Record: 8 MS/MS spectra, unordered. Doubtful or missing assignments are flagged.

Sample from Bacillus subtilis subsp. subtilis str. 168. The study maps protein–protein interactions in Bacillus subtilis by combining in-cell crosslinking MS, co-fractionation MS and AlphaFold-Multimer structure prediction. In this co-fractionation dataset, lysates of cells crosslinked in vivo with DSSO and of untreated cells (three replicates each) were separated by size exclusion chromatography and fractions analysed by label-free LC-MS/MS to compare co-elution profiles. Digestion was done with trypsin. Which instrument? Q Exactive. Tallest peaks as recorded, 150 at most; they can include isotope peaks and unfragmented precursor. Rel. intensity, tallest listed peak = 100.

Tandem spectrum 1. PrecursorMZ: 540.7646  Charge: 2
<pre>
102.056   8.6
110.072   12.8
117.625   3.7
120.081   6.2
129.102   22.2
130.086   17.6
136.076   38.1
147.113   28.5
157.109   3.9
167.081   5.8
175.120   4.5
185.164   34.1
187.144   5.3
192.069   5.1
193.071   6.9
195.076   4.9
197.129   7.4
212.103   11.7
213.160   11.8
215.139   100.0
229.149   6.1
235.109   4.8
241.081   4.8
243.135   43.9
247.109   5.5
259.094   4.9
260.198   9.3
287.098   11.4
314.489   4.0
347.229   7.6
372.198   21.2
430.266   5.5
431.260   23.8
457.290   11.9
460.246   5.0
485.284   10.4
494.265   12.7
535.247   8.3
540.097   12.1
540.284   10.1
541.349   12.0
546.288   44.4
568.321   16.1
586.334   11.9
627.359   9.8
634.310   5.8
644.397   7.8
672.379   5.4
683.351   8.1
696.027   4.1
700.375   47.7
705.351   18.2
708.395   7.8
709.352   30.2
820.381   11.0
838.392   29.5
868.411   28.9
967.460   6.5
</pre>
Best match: unidentified
Measured neutral mass: 1079.515 Da

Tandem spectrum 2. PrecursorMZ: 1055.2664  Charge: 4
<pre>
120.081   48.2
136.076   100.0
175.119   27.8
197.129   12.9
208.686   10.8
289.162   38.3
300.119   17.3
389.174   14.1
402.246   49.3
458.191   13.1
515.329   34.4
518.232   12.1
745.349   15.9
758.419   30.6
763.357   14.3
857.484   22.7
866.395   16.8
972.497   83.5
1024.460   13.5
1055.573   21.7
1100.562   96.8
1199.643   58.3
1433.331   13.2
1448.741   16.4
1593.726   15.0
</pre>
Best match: ETTGFNIFNASSYLTIDENGPVALSETFVQDVNEILNR
Chance of being right: 90%
PTMs: none; Molecular formula: C186H285N47O65; Share of listed intensity explained: 86%; Backbone bonds with an ion: 12 of 37; Measured neutral mass: 4217.036 Da
Explained peaks: 120.08 [F immonium], 136.08 [Y immonium], 175.12 [y1], 197.13 [int. PV], 289.16 [y2], 389.17 [b4], 402.25 [y3], 458.19 [int. DVNE], 515.33 [y4], 518.23 [b5-H2O], 745.35 [b7-H2O], 758.42 [y6], 763.36 [b7], 857.48 [y7], 972.50 [y8], 1024.46 [b9], 1100.56 [y9], 1199.64 [y10]

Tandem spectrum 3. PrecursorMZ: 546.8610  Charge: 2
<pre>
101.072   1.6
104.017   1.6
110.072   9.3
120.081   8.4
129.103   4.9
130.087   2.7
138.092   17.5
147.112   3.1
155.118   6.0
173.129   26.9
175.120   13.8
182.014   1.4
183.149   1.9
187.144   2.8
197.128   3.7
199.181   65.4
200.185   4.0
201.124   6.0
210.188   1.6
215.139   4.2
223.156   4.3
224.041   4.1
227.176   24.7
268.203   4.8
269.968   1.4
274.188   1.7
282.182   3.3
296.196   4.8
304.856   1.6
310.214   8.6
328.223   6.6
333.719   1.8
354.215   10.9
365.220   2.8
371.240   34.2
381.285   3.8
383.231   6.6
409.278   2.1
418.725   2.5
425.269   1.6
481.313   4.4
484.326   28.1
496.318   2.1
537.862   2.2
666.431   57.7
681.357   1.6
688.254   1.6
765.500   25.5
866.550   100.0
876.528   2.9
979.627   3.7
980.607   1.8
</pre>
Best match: unassigned
Measured neutral mass: 1091.707 Da

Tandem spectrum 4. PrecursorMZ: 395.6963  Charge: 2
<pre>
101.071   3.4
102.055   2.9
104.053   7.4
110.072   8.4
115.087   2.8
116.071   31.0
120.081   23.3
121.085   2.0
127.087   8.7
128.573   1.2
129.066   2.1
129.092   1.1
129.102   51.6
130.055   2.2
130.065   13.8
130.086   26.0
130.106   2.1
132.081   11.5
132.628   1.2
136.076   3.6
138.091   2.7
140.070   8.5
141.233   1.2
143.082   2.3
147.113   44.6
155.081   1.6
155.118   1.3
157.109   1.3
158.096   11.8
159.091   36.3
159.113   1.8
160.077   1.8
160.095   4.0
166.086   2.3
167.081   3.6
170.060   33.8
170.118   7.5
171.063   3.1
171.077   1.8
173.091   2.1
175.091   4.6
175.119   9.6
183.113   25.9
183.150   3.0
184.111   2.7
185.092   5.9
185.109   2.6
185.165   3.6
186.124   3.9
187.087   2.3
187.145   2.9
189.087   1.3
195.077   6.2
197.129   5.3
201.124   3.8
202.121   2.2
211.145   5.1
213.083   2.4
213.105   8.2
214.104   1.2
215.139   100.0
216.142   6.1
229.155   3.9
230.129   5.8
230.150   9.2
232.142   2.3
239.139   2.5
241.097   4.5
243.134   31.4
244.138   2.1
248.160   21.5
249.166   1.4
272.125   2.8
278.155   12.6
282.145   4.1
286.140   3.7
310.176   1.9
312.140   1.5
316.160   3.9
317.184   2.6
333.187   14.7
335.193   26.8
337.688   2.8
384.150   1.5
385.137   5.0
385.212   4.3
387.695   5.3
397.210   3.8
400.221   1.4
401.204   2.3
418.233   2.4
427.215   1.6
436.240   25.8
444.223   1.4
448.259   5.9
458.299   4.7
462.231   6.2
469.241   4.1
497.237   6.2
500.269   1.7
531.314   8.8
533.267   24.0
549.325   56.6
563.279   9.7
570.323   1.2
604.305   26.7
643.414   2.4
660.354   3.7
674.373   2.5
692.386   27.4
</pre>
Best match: WAAETGR
Chance of being right: 90%
PTMs: none; Molecular formula: C34H51N11O11; Share of listed intensity explained: 14%; Backbone bonds with an ion: 6 of 6; Measured neutral mass: 789.378 Da
Explained peaks: 102.06 [E immonium], 157.11 [y1-H2O], 159.09 [W immonium], 160.10 [W immonium isotope], 175.12 [y1], 230.13 [a2], 232.14 [y2], 316.16 [y3-NH3], 333.19 [y3], 444.22 [y4-H2O], 462.23 [y4], 533.27 [y5], 604.31 [y6]

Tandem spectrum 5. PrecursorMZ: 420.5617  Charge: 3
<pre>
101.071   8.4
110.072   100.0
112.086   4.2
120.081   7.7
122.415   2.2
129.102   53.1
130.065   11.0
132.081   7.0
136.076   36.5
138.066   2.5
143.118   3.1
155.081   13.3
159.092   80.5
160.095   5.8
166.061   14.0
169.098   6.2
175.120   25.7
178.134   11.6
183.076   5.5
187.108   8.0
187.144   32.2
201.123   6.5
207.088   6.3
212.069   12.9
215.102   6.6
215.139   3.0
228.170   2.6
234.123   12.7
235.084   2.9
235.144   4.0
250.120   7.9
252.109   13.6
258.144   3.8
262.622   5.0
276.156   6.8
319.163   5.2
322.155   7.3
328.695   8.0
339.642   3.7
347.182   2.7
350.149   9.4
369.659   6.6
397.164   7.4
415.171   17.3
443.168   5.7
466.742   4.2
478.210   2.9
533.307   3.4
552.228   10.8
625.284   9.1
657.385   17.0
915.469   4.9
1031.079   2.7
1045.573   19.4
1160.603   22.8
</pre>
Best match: VDLNRETGSIR
Chance of being right: 75%
Measured neutral mass: 1258.663 Da
Explained peaks: 112.09 [R-NH3 immonium], 175.12 [y1], 187.11 [a2], 215.10 [b2], 466.74 [y8++], 533.31 [y5], 915.47 [y8-NH3], 1045.57 [y9], 1160.60 [y10]

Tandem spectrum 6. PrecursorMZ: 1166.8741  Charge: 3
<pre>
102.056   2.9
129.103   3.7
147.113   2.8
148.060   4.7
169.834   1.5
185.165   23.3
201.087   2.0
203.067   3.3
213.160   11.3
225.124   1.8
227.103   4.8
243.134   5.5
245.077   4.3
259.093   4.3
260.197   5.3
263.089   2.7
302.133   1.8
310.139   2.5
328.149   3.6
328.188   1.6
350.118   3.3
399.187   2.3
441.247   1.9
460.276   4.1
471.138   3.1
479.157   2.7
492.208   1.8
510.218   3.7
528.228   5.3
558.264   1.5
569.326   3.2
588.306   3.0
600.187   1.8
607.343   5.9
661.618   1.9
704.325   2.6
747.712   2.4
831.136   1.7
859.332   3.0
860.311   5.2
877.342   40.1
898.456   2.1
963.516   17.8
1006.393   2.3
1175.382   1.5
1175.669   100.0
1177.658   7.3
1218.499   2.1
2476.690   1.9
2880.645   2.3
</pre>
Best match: none found
Measured neutral mass: 3497.600 Da

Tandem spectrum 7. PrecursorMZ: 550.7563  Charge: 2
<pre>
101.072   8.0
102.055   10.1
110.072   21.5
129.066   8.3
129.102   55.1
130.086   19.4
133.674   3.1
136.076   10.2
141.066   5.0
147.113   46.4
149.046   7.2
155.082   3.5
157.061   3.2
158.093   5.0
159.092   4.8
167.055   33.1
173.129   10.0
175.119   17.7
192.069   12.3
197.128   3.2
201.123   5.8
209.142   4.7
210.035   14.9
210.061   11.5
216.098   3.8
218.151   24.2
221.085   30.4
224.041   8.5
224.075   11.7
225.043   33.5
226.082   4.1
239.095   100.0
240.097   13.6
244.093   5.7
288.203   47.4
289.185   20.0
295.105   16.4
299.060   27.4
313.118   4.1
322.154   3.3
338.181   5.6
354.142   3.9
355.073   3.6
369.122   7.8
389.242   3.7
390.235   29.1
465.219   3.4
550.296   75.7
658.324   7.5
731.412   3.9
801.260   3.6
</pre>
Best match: no confident match
Measured neutral mass: 1099.498 Da

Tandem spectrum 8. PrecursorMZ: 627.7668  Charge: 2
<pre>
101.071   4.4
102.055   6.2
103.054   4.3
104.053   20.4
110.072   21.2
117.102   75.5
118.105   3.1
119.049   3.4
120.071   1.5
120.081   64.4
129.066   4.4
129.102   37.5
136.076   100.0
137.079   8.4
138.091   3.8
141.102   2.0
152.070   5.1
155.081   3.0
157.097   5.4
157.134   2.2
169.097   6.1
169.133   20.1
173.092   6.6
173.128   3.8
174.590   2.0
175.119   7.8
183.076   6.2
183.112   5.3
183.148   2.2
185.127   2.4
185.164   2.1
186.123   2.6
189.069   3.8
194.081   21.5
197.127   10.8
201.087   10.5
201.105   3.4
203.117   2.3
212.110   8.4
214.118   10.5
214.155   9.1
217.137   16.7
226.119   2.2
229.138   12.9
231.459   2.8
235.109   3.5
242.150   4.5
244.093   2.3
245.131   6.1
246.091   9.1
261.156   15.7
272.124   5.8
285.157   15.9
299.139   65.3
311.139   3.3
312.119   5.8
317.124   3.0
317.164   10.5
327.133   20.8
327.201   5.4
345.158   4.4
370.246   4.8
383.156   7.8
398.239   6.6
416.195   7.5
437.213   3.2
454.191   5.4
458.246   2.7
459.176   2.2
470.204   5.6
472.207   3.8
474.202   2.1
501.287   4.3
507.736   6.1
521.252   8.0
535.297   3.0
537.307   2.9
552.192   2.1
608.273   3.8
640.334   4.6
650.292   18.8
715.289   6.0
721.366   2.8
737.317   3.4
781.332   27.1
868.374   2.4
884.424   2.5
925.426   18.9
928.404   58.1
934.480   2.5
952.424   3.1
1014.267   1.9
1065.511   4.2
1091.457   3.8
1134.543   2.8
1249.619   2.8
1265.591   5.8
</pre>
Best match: YYFMEMNTR
Chance of being right: 99%
PTMs: none; Molecular formula: C56H79N13O16S2; Share of listed intensity explained: 43%; Backbone bonds with an ion: 6 of 8; Measured neutral mass: 1253.519 Da
Explained peaks: 102.06 [E immonium], 104.05 [M immonium], 120.08 [F immonium], 136.08 [Y immonium], 137.08 [Y immonium isotope], 175.12 [y1], 246.09 [int. MN], 299.14 [a2], 311.14 [int. YF], 327.13 [b2], 474.20 [b3], 521.25 [y4], 650.29 [y5], 781.33 [y6], 928.40 [y7], 1091.46 [y8]